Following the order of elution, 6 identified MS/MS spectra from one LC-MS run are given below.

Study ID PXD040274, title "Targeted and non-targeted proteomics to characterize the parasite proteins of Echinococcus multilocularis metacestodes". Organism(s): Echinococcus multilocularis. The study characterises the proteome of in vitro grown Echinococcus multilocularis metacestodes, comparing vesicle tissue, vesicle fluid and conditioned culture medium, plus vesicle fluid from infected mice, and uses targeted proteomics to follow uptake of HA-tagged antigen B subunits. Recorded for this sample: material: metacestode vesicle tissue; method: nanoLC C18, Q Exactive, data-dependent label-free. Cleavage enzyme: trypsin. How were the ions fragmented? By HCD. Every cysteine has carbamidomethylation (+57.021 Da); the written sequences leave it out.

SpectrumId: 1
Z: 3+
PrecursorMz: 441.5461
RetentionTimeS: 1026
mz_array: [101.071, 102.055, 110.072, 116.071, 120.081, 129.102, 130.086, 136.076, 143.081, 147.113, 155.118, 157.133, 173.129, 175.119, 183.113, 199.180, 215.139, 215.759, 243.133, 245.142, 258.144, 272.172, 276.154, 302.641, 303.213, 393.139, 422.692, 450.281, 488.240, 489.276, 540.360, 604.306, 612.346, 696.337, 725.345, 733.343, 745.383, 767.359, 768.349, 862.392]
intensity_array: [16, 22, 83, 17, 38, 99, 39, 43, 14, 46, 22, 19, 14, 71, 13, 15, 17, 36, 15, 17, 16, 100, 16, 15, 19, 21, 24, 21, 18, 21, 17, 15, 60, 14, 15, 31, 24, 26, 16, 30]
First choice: M(+15.99)SIIEEDGEKR, secure, 99%
Assignments:
E immonium 102.055
y1+ 175.119
y4++ 245.142
y2+ 303.213
y7-H2O++ 422.692
y8++ 488.240
y4+ 489.276
y5+ 604.306
y6+ 733.343
y7+ 862.392

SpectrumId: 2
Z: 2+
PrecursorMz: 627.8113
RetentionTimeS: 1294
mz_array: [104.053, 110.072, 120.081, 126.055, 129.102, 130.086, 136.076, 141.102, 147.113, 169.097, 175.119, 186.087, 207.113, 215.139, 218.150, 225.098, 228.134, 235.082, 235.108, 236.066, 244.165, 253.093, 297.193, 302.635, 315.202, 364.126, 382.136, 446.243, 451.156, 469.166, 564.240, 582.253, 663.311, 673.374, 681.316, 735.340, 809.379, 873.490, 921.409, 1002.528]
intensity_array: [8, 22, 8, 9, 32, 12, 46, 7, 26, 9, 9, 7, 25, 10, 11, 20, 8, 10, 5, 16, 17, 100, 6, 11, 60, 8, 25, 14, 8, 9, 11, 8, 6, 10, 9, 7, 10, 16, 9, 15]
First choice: DHESIVQMPAK, secure, 99%
Assignments:
M immonium 104.053
H immonium 110.072
y1-H2O+ 129.102
y1-NH3+ 130.086
int(PA-CO) 141.102
y1+ 147.113
int(PA) 169.097
y2+ 218.150
a2+ 225.098
int(VQ) 228.134
b2-H2O+ 235.082
b2+ 253.093
y3-H2O+ 297.193
y3+ 315.202
b3-H2O+ 364.126
b3+ 382.136
y4+ 446.243
b4-H2O+ 451.156
b4+ 469.166
b5-H2O+ 564.240
b5+ 582.253
b6-H2O+ 663.311
y6+ 673.374
b6+ 681.316
b7+ 809.379
y8+ 873.490
y9+ 1002.528

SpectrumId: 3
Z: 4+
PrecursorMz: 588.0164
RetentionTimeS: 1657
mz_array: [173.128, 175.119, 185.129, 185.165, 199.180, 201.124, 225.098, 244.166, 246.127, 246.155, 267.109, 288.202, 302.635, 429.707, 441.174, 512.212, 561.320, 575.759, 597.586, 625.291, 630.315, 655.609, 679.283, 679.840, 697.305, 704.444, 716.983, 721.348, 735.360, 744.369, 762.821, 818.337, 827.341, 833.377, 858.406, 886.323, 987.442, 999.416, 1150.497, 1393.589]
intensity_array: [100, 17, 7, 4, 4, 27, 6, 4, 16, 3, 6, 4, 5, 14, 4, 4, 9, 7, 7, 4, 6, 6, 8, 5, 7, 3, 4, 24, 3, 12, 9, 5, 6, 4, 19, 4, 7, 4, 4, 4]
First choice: TVIASSHEMGADYEHCCLLR, secure, 99%
Assignments:
a2+ 173.128
y1+ 175.119
int(IA) 185.129
b2+ 201.124
int(SH) 225.098
int(HE) 267.109
y2+ 288.202
y6++ 429.707
int(SSHE) 441.174
y4+ 561.320
y8++ 575.759
y14+++ 597.586
y16+++ 655.609
y17+++ 679.283
y11++ 697.305
y18+++ 716.983
y5+ 721.348
y12++ 762.821
y13-H2O++ 818.337
y13++ 827.341
y6+ 858.406
y7+ 987.442
y8+ 1150.497
y11+ 1393.589

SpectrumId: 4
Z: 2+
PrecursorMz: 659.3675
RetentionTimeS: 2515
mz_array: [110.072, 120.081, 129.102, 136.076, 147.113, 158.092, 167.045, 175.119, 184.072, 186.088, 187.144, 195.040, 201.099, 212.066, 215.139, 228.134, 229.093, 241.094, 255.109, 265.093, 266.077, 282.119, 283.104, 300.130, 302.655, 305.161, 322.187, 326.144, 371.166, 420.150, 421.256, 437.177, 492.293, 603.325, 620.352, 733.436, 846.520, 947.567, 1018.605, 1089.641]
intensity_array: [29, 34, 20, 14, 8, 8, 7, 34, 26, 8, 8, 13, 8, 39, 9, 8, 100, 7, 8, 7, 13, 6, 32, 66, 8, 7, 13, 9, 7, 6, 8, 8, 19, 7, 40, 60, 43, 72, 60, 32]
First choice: NNAATLIQAVFR, secure, 99%
Assignments:
F immonium 120.081
y1-NH3+ 158.092
y1+ 175.119
int(NA) 186.088
int(TL-CO) 187.144
a2+ 201.099
b2-NH3+ 212.066
int(TL) 215.139
b2+ 229.093
b3-H2O+ 282.119
b3-NH3+ 283.104
b3+ 300.130
y2-NH3+ 305.161
y2+ 322.187
b4+ 371.166
y3+ 421.256
y4+ 492.293
y5-NH3+ 603.325
y5+ 620.352
y6+ 733.436
y7+ 846.520
y8+ 947.567
y9+ 1018.605
y10+ 1089.641

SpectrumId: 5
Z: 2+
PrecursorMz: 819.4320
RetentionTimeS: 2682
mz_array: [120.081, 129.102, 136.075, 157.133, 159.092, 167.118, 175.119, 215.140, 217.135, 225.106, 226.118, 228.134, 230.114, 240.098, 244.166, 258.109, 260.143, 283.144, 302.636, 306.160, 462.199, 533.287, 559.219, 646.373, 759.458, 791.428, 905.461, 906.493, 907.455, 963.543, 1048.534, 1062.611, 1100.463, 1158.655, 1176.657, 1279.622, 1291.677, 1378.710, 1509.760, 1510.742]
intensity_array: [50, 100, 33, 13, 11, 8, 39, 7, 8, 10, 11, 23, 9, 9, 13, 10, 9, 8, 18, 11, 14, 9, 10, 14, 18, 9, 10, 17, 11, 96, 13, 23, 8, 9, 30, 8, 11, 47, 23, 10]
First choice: KMSDNVGFLLNLMR, secure, 99%
Assignments:
F immonium 120.081
y1+ 175.119
int(LN) 228.134
b2+ 260.143
y2+ 306.160
b4+ 462.199
y4+ 533.287
b5-NH3+ 559.219
y5+ 646.373
y6+ 759.458
y8+ 963.543
y9+ 1062.611
y10+ 1176.657
y11+ 1291.677
y12+ 1378.710
y13+ 1509.760

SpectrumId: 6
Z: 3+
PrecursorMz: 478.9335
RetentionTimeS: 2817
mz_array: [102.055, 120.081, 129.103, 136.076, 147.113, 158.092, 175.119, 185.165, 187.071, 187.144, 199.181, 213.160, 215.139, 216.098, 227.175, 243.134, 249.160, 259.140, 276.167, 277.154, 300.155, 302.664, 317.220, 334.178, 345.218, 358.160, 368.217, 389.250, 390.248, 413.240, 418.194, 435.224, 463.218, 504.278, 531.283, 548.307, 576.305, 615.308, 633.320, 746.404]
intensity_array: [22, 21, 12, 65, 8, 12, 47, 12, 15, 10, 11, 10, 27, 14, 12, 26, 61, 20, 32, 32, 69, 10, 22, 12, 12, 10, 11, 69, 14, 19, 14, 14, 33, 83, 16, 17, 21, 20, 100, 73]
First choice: YIGELILEDLTR, secure, 99%
Assignments:
E immonium 102.055
Y immonium 136.076
y1-NH3+ 158.092
y1+ 175.119
int(GE) 187.071
int(LT-CO) 187.144
int(LI-CO) 199.181
int(LT) 215.139
int(LI) 227.175
int(EL) 243.134
a2+ 249.160
y2+ 276.167
b2+ 277.154
int(IGE) 300.155
b3+ 334.178
int(LED) 358.160
y3+ 389.250
int(IGEL) 413.240
a4+ 435.224
b4+ 463.218
y4+ 504.278
a5+ 548.307
b5+ 576.305
y5-H2O+ 615.308
y5+ 633.320
y6+ 746.404